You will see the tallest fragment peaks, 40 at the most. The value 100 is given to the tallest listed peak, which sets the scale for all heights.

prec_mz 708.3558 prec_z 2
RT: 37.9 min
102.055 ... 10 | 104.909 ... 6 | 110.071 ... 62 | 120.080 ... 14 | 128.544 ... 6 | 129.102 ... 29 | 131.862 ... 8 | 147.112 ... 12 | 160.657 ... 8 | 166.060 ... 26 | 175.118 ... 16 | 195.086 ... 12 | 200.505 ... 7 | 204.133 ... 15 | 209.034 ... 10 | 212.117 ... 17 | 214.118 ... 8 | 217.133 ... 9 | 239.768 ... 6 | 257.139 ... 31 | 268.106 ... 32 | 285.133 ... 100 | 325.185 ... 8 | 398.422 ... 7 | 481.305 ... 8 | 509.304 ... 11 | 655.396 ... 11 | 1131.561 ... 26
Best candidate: FHPFYPEHTLK - 60%; something else - 40%
Precursor neutral mass: 1414.697 Da
Ions assigned:
102.055 ... 10 "imm E" | 104.909 ... 6 "?" | 110.071 ... 62 "imm H" | 120.080 ... 14 "imm F" | 128.544 ... 6 "?" | 129.102 ... 29 "y1-H2O+" | 131.862 ... 8 "?" | 147.112 ... 12 "y1+" | 160.657 ... 8 "?" | 166.060 ... 26 "?" | 175.118 ... 16 "?" | 195.086 ... 12 "?" | 200.505 ... 7 "?" | 204.133 ... 15 "?" | 209.034 ... 10 "?" | 212.117 ... 17 "?" | 214.118 ... 8 "?" | 217.133 ... 9 "?" | 239.768 ... 6 "?" | 257.139 ... 31 "a2+" | 268.106 ... 32 "?" | 285.133 ... 100 "b2+" | 325.185 ... 8 "?" | 398.422 ... 7 "?" | 481.305 ... 8 "?" | 509.304 ... 11 "?" | 655.396 ... 11 "?" | 1131.561 ... 26 "y9+"

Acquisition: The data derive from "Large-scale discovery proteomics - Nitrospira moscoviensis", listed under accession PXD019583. Taxon: Nitrospira moscoviensis. Sample details: run type: fraction series; strain: M-1; genome: NZ_CP011801.1; material: cells; medium: NOB mineral salts medium with nitrite; setting: membrane bioreactor, steady state; extract: soluble protein fraction, high pH reversed-phase fractionated; fraction: high pH fraction 6. The sample was digested using trypsin. For these measurements the instrument was Q Exactive.